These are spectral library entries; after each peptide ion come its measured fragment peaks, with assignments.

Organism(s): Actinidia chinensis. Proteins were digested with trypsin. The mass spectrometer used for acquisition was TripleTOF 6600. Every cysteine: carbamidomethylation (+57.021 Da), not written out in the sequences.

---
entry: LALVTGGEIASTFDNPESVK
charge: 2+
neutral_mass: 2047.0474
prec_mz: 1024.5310
peaks:
  130.0494: 3
  147.0778: 8
  155.0797: 9
  172.0731: 5
  185.1313: 16  # b2
  185.1619: 6
  198.1242: 3
  226.1633: 3
  246.1839: 5  # y2
  253.1945: 5
  254.1489: 5
  284.1963: 5  # int(ALV)
  298.2137: 32  # b3
  300.1334: 9
  367.2270: 9
  369.2798: 6
  385.2431: 8  # int(ALVT)
  397.2788: 12  # b4
  400.2177: 57
  413.2146: 6
  480.3175: 12  # b5-H2O
  498.3277: 18  # b5
  510.3333: 5
  537.3417: 5  # b6-H2O
  555.3433: 5  # b6
  557.2942: 6
  559.3060: 20  # y5
  610.3220: 5
  628.3333: 11
  642.3511: 6
  673.3532: 12  # y6
  713.4064: 5
  723.3953: 9  # b8-H2O
  741.4118: 20  # b8
  764.3708: 6
  788.3748: 8  # y7
  812.4454: 5
  826.3952: 6  # y16++
  854.5009: 32  # b9
  872.4139: 5
  875.9193: 5  # y17++
  925.5353: 26  # b10
  935.4396: 12  # y8
  1006.5287: 8
  1012.5698: 9  # b11
  1015.5115: 11  # prec-H2O++
  1036.4918: 23  # y9
  1087.4977: 5
  1113.5947: 5  # b12
  1123.5189: 43  # y10
  1157.9875: 5
  1158.5509: 5
  1194.5623: 100  # y11
  1254.5754: 6
  1255.0433: 11
  1307.6422: 48  # y12
  1322.0994: 6
  1322.5779: 8
  1328.0800: 6
  1330.0896: 9
  1336.1014: 11
  1336.5900: 30
  1371.7535: 5
  1386.6378: 2
  1405.1221: 9
  1436.6960: 15  # y13
  1437.6666: 5
  1462.6313: 3
  1482.8287: 3
  1489.7742: 3  # b15
  1493.5876: 2
  1493.7050: 19  # y14
  2414.0076: 5
  2826.2512: 14
  2925.3113: 14
Match confidence: almost certain, 99%

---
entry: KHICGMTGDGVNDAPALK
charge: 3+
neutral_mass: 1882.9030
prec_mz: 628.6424
peaks:
  129.1024: 4  # y1-H2O
  131.0755: 4
  147.1111: 4  # y1
  173.1271: 24
  186.1175: 4
  195.1183: 4
  201.1205: 22
  215.1406: 4
  218.0663: 4
  227.1019: 6
  272.1603: 46
  282.1797: 7
  343.2453: 7
  371.2296: 15
  373.2064: 80
  379.2514: 9  # b3
  428.2855: 17  # y4
  472.2768: 9
  493.2768: 7
  499.3283: 15  # y5
  528.7725: 7  # y11++
  555.2842: 7
  555.7722: 11
  564.7681: 11
  573.3274: 15
  578.7576: 7  # b11++
  613.3268: 7
  614.3461: 15  # y6
  622.9716: 3  # prec-NH3+++
  651.3422: 5
  666.3525: 9
  684.3673: 15
  711.3606: 9  # y7-NH3
  727.3505: 11  # b6
  728.3987: 76  # y7
  767.4023: 7
  812.4182: 11
  829.4441: 15
  856.4788: 13
  866.4611: 17  # y9-H2O
  872.3365: 7
  884.4843: 32  # y9
  886.4695: 100
  929.3644: 17
  985.5360: 44
  1000.4510: 7  # b9
  1039.5222: 4  # y11-NH3
  1056.5743: 52
  1057.4530: 46  # b10
  1057.5272: 6
  1110.5780: 4
  1143.6302: 4
  1156.5466: 9  # b11
  1157.5277: 13
  1328.5178: 2
  1328.5795: 2
  1329.4760: 2
  1329.5477: 2
  1347.6146: 2
  1393.5564: 2
  1457.6135: 2
  1595.6823: 7
  1640.7048: 2
  1883.9099: 17  # prec
Match confidence: almost certain, 99%

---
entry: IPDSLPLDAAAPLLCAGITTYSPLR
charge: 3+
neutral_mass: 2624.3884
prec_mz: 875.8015
peaks:
  131.1254: 4
  132.1019: 4
  133.0411: 4  # imm(C(cam))
  169.1373: 4
  183.1468: 9  # a2
  187.0642: 4
  211.1435: 7  # b2
  289.0986: 4
  300.1260: 4
  302.1562: 5
  303.1014: 4
  324.2336: 9
  374.1841: 4
  385.2542: 14  # y3
  393.2504: 10
  413.2366: 4
  455.2607: 9  # y4-NH3
  472.2819: 22  # y4
  484.2523: 7
  497.2628: 5
  508.2810: 5  # b5-H2O
  532.7791: 9
  581.3274: 9
  612.3190: 7  # int(PLLCAG)
  635.3448: 11  # y5
  637.8572: 7
  694.8951: 2
  729.4186: 5
  736.4014: 35  # y6
  781.4353: 7  # y14++
  837.4429: 75  # y7
  839.7828: 5
  851.4380: 11  # b8
  852.4768: 5  # y16++
  862.4608: 9
  894.9836: 5
  922.4869: 6  # b9
  950.5256: 7  # y8
  993.5246: 21  # b10
  1007.5566: 30  # y9
  1046.5490: 11  # b11-H2O
  1064.5651: 100  # b11
  1078.5884: 32  # y10
  1142.5348: 4
  1143.5967: 4  # b12-H2O
  1153.6411: 4
  1223.6803: 5
  1228.6421: 4
  1238.6255: 37  # y11
  1274.6848: 23  # b13
  1275.7170: 11
  1351.7007: 7  # y12
  1364.7125: 4
  1364.7754: 2
  1386.6399: 2
  1386.7079: 2
  1387.7756: 19  # b14
  1388.8071: 3
  1410.5992: 4
  1447.7732: 4  # y13-NH3
  1465.7788: 4
  1499.7396: 2
Match confidence: almost certain, 99%